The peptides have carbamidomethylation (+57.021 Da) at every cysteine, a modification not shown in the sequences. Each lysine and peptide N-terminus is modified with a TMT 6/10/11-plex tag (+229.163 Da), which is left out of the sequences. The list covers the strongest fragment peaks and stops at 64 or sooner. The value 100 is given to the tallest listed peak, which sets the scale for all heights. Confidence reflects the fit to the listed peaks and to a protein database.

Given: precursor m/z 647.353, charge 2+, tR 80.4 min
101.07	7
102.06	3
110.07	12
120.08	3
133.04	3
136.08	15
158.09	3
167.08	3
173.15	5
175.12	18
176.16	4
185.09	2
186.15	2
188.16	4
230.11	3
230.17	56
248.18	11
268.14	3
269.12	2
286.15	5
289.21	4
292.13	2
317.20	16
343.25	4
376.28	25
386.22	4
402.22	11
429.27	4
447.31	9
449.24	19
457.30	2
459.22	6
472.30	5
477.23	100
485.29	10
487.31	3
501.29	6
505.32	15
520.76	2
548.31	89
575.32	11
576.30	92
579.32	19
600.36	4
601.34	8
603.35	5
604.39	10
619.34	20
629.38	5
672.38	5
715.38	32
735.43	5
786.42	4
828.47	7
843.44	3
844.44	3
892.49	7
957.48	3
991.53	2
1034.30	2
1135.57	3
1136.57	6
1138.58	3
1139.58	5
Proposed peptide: GDVVDIYQR
Posterior probability: 99%
Modifications: only the fixed ones; Elemental formula: C54[13C]4H93N14[15N]O18; Share of listed intensity explained: 25%; Cleavages seen: 7 of 8; Source protein: Alpha-1,3-mannosyl-glycoprotein 4-beta-N-acetylglucosaminyltransferase B (Mgat4b, Q812F8); Measured neutral mass: 1292.691 Da
Peaks accounted for:
Q immonium 101.07
Y immonium 136.08
y1-17 158.09
y1 175.12
tag ion 230.17
y2-17 286.15
b2 402.22
b3 501.29
y4 579.32
b4 600.36
b5 715.38
b6 828.47
y7 892.49
b7 991.53

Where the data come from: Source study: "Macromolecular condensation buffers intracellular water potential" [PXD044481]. Species: Mus musculus. The sample: material: primary lung fibroblasts; tmt channels: control, hypoosmotic, hyperosmotic, low temperature, high temperature (duplicates) mixed in one run. For digestion, trypsin was used. Fragmentation was carried out by HCD, with Q Exactive as the instrument.